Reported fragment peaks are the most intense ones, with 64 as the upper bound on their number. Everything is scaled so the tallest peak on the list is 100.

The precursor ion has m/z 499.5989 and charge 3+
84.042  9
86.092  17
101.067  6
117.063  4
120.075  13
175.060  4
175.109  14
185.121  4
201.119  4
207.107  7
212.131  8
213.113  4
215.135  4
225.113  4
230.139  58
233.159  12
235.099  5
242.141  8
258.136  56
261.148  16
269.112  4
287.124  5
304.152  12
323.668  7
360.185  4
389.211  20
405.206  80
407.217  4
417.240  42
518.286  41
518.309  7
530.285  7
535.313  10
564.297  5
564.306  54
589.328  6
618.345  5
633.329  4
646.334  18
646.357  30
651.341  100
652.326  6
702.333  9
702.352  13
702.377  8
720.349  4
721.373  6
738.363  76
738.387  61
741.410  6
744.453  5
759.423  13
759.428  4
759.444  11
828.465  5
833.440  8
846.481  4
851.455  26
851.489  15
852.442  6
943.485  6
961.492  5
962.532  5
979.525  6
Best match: (+57.02)-SLFLQLSSFLER
How sure: likely, 65%
Next best: nothing close
Precursor neutral mass: 1495.775 Da
Marked peaks: 651.341 y5 | 405.206 b3 | 738.387 y6 | 564.306 y4 | 417.240 y3 | 646.357 b5 | 851.455 y7 | 759.444 b6 | 833.440 y7-H2O | 979.525 y8 | 828.465 b7-H2O | 961.492 y8-H2O | 633.329 y5-H2O | 846.481 b7

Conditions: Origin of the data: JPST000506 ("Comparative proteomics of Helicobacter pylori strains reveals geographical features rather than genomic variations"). Bacterial cell lysates digested with trypsin, with phosphopeptide analysis; LC-MS/MS on Q Exactive and TripleTOF 5600 instruments. Conditions of this sample: organism: Helicobacter pylori. Digestion enzyme: trypsin.